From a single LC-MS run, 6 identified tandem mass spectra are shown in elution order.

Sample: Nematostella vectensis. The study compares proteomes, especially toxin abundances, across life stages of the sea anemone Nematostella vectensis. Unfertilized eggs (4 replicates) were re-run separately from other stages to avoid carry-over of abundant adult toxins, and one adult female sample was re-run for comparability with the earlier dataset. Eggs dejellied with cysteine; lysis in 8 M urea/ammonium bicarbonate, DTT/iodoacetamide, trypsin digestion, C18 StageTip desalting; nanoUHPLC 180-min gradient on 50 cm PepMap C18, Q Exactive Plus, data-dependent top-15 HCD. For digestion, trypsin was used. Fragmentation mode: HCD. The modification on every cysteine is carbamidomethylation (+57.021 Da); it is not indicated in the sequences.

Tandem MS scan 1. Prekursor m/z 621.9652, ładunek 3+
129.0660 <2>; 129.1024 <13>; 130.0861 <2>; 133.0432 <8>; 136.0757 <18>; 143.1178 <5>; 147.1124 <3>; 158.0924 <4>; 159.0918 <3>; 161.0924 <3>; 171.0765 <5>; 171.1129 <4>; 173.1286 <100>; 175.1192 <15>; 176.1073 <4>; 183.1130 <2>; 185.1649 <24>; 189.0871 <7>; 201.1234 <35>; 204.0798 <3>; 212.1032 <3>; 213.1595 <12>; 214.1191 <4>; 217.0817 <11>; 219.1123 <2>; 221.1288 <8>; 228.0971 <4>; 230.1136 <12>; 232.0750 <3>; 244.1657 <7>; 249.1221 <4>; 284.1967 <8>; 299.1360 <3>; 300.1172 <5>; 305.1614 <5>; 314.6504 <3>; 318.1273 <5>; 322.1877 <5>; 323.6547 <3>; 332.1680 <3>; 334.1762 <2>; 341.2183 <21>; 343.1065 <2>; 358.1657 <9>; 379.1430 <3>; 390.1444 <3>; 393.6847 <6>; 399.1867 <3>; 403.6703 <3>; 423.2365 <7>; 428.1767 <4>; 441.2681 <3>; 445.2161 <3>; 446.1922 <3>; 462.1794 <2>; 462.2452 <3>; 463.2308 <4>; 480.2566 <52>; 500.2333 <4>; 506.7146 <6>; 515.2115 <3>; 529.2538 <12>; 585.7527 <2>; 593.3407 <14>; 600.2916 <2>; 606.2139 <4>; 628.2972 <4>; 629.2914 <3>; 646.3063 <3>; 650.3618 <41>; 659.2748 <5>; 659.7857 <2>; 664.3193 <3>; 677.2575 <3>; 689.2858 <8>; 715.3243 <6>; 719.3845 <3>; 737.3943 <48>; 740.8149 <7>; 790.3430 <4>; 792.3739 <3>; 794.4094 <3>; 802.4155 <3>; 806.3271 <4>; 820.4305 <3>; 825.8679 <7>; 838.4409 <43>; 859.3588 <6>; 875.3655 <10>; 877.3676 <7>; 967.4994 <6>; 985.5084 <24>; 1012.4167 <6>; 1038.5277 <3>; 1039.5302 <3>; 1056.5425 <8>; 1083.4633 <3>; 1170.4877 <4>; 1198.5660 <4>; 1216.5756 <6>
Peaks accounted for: 175.1192 y1+ | 529.2538 y4+ | 689.2858 y5+ | 875.3655 y6+ | 1012.4167 y7+ | 506.7146 y7++ | 1083.4633 y8+ | 1170.4877 y9+ | 585.7527 y9++ | 740.8149 y11++ | 790.3430 y12++ | 825.8679 y13++ | 213.1595 b2+ | 284.1967 b3+ | 158.0924 y1-NH3+ | 318.1273 y2-NH3+ | 185.1649 a2+ | 133.0432 immonium C(cam) | 136.0757 immonium Y | 159.0918 immonium W
Leading candidate: VIAVYFSAHWCPPCR as its M+1 isotope
Conf.: 99%
Mods: only the fixed ones
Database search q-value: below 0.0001
Order not shown by the fragments: V1-I2, Y5-F6, P12-C14

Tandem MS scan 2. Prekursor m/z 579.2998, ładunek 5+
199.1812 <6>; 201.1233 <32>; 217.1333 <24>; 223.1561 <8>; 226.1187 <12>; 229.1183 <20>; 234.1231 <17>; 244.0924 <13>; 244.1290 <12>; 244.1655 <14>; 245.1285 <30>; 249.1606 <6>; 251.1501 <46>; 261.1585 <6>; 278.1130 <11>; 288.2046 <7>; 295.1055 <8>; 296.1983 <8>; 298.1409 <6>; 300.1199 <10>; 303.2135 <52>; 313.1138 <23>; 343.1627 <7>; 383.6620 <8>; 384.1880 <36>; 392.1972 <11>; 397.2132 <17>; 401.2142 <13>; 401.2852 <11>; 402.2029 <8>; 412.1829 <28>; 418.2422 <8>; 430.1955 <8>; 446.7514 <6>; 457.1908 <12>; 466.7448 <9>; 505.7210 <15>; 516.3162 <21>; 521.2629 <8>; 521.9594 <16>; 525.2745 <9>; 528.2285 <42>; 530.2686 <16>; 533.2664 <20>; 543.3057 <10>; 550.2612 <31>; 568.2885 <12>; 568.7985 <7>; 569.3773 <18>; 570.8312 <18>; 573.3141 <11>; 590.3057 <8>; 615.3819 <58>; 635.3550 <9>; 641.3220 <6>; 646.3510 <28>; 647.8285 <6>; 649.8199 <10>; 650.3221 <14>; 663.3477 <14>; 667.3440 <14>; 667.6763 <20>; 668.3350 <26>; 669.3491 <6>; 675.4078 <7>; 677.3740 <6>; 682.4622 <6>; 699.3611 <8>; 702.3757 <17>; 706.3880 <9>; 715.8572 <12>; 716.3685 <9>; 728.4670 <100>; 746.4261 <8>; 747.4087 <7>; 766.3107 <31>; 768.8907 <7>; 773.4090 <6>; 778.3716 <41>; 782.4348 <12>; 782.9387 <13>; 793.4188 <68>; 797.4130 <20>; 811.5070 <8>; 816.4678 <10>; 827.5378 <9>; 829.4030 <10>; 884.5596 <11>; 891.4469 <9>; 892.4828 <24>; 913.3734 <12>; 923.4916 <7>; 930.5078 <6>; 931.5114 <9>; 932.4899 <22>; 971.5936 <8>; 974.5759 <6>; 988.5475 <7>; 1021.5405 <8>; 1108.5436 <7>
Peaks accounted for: 303.2135 y2+ | 418.2422 y3+ | 533.2664 y4+ | 646.3510 y5+ | 793.4188 y6+ | 397.2132 y6++ | 892.4828 y7+ | 446.7514 y7++ | 1021.5405 y8+ | 568.2885 y9++ | 649.8199 y10++ | 699.3611 y11++ | 797.4130 y13++ | 667.3440 y16+++ | 251.1501 b2+ | 550.2612 b5+ | 663.3477 b6+ | 778.3716 b7+ | 891.4469 b8+ | 401.2142 y3-NH3+ | 223.1561 a2+ | 635.3550 a6+ | 296.1983 int(PVV) | 300.1199 int(PSD) | 343.1627 int(NEV) | 528.2285 int(PSDLD) | 650.3221 y10++ isotope | 667.6763 y16+++ isotope
Leading candidate: IHPSDLDIYDKPVVYNEVFLDDKR as its M+2 isotope
Conf.: 99%
Mods: none
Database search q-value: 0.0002
Order not shown by the fragments: I1-H2, P3-D5, Y9-K11, P12-V13, K23-R24

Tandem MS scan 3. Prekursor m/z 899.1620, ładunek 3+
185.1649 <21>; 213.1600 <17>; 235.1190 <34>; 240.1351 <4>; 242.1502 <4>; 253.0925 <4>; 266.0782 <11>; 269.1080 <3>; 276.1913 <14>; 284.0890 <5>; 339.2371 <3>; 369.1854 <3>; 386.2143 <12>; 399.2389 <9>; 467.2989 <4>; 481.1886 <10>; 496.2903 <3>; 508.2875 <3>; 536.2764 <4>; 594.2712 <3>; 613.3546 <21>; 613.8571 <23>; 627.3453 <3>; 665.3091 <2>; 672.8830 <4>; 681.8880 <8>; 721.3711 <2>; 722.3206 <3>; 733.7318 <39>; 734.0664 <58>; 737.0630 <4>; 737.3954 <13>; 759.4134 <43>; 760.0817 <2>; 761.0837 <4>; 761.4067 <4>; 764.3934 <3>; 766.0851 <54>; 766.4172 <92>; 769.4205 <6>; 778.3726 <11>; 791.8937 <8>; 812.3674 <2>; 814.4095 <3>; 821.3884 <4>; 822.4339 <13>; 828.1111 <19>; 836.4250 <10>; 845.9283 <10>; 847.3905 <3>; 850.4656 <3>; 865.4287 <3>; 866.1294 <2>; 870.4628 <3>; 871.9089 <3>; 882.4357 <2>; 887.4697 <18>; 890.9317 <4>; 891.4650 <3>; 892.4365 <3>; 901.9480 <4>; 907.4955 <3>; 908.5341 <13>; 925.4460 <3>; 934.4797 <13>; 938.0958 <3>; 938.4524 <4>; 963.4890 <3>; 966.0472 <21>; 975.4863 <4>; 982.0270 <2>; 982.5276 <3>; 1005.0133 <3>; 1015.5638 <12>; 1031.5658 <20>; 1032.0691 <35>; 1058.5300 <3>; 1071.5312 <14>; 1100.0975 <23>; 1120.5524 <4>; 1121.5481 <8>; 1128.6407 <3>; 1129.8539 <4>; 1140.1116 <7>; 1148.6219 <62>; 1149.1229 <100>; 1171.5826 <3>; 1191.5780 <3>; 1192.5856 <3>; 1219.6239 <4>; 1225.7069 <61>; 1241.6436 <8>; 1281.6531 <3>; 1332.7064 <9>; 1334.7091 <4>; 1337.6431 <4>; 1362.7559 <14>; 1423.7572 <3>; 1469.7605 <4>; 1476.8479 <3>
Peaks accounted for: 386.2143 y3+ | 759.4134 y6+ | 887.4697 y7+ | 1015.5638 y8+ | 508.2875 y8++ | 1128.6407 y9+ | 1225.7069 y10+ | 613.3546 y10++ | 1362.7559 y11+ | 681.8880 y11++ | 908.5341 y15++ | 966.0472 y16++ | 1031.5658 y17++ | 1100.0975 y18++ | 1148.6219 y19++ | 766.0851 y19+++ | 1241.6436 y20++ | 828.1111 y20+++ | 213.1600 b2+ | 399.2389 b3+ | 496.2903 b4+ | 764.3934 b6+ | 1120.5524 b9+ | 1219.6239 b10+ | 1332.7064 b11+ | 1469.7605 b12+ | 369.1854 y3-NH3+ | 1140.1116 y19-NH3++ | 185.1649 a2+ | 339.2371 int(PLK) | 467.2989 int(PLKQ) | 481.1886 int(PHMD) | 594.2712 int(PHMDI) | 613.8571 y10++ isotope | 766.4172 y19+++ isotope | 1032.0691 y17++ isotope | 1121.5481 b9+ isotope | 1149.1229 y19++ isotope
Leading candidate: VLWPHMDIQVLHPLKQPYLPNR as its M+1 isotope
Conf.: 99%
Mods: none
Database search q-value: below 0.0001
Order not shown by the fragments: V1-L2, I8-Q9, P17-L19, P20-R22

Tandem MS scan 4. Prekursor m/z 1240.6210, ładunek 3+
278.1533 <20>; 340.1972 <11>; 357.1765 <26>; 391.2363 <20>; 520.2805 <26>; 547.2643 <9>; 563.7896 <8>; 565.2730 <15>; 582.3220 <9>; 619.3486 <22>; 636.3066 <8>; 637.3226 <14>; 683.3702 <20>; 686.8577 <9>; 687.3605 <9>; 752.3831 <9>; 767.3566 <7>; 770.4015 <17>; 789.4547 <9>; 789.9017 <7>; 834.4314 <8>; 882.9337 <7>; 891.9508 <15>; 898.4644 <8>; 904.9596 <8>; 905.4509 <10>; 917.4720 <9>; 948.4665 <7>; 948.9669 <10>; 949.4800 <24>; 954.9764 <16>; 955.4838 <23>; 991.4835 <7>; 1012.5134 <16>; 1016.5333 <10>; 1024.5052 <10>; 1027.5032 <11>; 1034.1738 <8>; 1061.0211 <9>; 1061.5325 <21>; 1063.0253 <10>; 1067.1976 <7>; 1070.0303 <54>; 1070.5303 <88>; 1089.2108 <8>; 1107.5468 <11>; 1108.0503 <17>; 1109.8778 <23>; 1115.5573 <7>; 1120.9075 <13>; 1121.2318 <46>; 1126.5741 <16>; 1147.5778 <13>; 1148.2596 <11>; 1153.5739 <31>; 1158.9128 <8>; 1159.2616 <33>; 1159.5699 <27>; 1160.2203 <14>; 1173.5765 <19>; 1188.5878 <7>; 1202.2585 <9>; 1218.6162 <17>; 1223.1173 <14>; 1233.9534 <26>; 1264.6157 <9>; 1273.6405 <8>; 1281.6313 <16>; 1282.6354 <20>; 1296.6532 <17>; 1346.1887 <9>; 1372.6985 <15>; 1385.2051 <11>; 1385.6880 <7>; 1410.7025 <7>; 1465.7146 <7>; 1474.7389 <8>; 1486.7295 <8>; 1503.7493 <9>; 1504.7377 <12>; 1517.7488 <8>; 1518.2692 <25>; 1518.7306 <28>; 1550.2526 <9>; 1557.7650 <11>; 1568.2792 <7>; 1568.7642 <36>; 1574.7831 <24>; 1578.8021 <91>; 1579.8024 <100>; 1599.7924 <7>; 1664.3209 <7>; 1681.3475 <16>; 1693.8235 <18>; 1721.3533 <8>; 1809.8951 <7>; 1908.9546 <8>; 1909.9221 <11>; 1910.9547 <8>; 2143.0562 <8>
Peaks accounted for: 278.1533 y2+ | 391.2363 y3+ | 520.2805 y4+ | 619.3486 y5+ | 789.4547 y7+ | 949.4800 y8+ | 1153.5739 y10+ | 1281.6313 y11+ | 1578.8021 y14+ | 789.9017 y14++ | 1693.8235 y15+ | 1908.9546 y17+ | 954.9764 y17++ | 2143.0562 y19+ | 1107.5468 y20++ | 1517.7488 y27++ | 1568.2792 y28++ | 1158.9128 y31+++ | 357.1765 b3+ | 582.3220 b5+ | 683.3702 b6+ | 770.4015 b7+ | 898.4644 b8+ | 1027.5032 b9+ | 1126.5741 b10+ | 563.7896 b10++ | 1273.6405 b11+ | 637.3226 b11++ | 1372.6985 b12+ | 686.8577 b12++ | 1503.7493 b13+ | 752.3831 b13++ | 1574.7831 b14+ | 904.9596 b16++ | 948.4665 b17++ | 1012.5134 b18++ | 1070.0303 b19++ | 1218.6162 b22++ | 1282.6354 b23++ | 1264.6157 y11-NH3+ | 1063.0253 y19-H2O++ | 1465.7146 y26-NH3++ | 1486.7295 b13-NH3+ | 1557.7650 b14-NH3+ | 1061.0211 b19-H2O++ | 1233.9534 parent-NH3+++ | 340.1972 int(NPK) | 565.2730 int(PHSKD) | 687.3605 b12++ isotope | 948.9669 b17++ isotope | 955.4838 y17++ isotope | 1070.5303 b19++ isotope | 1108.0503 y20++ isotope | 1579.8024 y14+ isotope
Leading candidate: IENPKTSQEVFVMAPHSKDPSIQGFCGIVEIMK as its M+3 isotope
Conf.: 99%
Mods: only the fixed ones
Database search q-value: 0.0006
Order not shown by the fragments: I1-E2, P4-K5, P15-H16, P20-I22, G24-F25, G27-I28, M32-K33

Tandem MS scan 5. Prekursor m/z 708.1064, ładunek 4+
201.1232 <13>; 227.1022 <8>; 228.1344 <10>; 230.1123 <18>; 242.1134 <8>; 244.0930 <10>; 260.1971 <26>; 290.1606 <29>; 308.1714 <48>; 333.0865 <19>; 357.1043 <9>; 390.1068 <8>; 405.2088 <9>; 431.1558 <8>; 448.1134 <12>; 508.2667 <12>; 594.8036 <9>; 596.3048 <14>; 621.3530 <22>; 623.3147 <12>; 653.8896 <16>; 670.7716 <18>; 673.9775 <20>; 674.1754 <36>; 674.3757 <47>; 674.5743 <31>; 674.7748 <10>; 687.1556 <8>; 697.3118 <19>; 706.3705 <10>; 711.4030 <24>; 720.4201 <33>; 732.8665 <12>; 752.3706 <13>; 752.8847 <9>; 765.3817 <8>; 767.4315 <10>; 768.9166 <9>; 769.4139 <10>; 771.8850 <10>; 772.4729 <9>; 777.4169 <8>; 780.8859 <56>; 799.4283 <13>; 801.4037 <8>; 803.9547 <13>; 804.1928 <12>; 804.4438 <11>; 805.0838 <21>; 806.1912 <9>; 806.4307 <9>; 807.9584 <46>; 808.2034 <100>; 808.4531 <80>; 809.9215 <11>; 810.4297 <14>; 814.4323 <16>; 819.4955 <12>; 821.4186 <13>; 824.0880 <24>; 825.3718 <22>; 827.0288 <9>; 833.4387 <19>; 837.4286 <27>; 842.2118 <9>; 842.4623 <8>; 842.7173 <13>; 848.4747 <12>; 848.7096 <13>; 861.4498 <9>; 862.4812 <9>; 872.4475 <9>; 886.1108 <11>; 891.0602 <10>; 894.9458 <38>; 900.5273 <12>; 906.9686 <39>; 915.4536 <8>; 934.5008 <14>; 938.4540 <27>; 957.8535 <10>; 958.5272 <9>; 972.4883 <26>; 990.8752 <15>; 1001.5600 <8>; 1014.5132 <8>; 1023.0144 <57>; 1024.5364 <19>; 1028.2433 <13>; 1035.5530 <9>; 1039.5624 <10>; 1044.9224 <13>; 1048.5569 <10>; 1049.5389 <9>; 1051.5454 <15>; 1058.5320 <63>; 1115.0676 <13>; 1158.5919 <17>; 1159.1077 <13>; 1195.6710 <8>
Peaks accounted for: 772.4729 y7+ | 900.5273 y8+ | 653.8896 y11++ | 711.4030 y12++ | 768.9166 y13++ | 833.4387 y14++ | 906.9686 y15++ | 972.4883 y16++ | 1023.0144 y17++ | 1058.5320 y18++ | 1115.0676 y19++ | 1158.5919 y20++ | 805.0838 y21+++ | 824.0880 y22+++ | 886.1108 y24+++ | 230.1123 b3+ | 1049.5389 y18-H2O++ | 242.1134 int(GPS) | 244.0930 int(GEG) | 769.4139 y13++ isotope
Leading candidate: TAGEGPSLATMFEDDRHLQGVIQSIR as its M+1 isotope
Conf.: 99%
Mods: none
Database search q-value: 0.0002
Order not shown by the fragments: T1-A2, R16-L18, G20-R26

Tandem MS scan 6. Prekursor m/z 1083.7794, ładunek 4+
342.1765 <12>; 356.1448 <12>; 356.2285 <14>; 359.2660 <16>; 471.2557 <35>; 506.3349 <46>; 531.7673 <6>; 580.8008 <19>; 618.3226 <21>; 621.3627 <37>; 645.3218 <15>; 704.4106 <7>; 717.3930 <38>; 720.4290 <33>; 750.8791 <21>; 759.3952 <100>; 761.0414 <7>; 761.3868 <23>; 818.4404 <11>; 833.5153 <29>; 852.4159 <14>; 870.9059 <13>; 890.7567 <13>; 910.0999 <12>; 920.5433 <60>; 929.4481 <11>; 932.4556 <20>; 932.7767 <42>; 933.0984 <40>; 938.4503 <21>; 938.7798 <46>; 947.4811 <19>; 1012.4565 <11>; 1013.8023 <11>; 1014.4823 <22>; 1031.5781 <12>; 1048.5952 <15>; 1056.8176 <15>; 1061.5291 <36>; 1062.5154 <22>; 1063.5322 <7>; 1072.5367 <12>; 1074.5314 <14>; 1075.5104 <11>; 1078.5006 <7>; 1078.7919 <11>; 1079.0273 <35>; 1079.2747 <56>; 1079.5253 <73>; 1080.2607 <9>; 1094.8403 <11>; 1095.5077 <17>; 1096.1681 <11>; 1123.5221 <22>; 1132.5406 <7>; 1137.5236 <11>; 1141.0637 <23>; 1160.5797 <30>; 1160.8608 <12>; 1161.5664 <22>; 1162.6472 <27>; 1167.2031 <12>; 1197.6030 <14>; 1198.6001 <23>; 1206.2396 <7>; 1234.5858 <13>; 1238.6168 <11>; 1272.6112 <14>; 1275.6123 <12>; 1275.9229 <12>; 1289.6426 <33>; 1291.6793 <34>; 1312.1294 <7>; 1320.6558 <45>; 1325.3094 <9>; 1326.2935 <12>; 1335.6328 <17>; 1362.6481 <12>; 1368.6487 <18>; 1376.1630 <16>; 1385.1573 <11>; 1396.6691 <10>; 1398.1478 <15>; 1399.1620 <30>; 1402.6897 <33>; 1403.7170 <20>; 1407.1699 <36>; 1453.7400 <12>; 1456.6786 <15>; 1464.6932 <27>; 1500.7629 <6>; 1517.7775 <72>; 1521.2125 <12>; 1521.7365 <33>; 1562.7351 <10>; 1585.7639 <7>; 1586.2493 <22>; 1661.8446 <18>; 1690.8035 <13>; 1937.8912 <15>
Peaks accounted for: 359.2660 y3+ | 506.3349 y4+ | 621.3627 y5+ | 720.4290 y6+ | 833.5153 y7+ | 920.5433 y8+ | 1048.5952 y9+ | 1162.6472 y10+ | 1291.6793 y11+ | 1517.7775 y13+ | 759.3952 y13++ | 1661.8446 y15+ | 1320.6558 y23++ | 1464.6932 y25++ | 1521.2125 y26++ | 1014.4823 y26+++ | 1585.7639 y27++ | 356.2285 b3+ | 471.2557 b4+ | 618.3226 b5+ | 717.3930 b6+ | 818.4404 b7+ | 947.4811 b8+ | 1061.5291 b9+ | 1160.5797 b10+ | 580.8008 b10++ | 1289.6426 b11+ | 645.3218 b11++ | 1562.7351 b13+ | 1690.8035 b14+ | 1072.5367 b18++ | 1141.0637 b19++ | 761.0414 b19+++ | 1197.6030 b20++ | 1407.1699 b24++ | 938.4503 b24+++ | 1013.8023 b26+++ | 1056.8176 b27+++ | 1094.8403 b28+++ | 1137.5236 b29+++ | 1275.6123 b33+++ | 1031.5781 y9-NH3+ | 1403.7170 y12-NH3+ | 1500.7629 y13-NH3+ | 750.8791 y13-NH3++ | 1312.1294 y23-NH3++ | 1376.1630 y24-NH3++ | 1272.6112 b11-NH3+ | 1063.5322 b18-H2O++ | 1132.5406 b19-NH3++ | 1398.1478 b24-H2O++ | 1078.7919 parent-H2O++++ | 1079.0273 parent-NH3++++ | 356.1448 int(PEE) | 704.4106 int(PDKIHI) | 938.7798 b24+++ isotope | 1079.2747 parent-NH3++++ isotope | 1079.5253 parent-NH3++++ 2nd isotope
Leading candidate: KVQDFVTENVELCQPDKIHICDGSPEENQSLVDFLVK as its M+2 isotope
Conf.: 99%
Mods: only the fixed ones
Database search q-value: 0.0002
Order not shown by the fragments: K1-Q3, P15-I18, C21-D22, G23-S24, P25-E26, L35-K37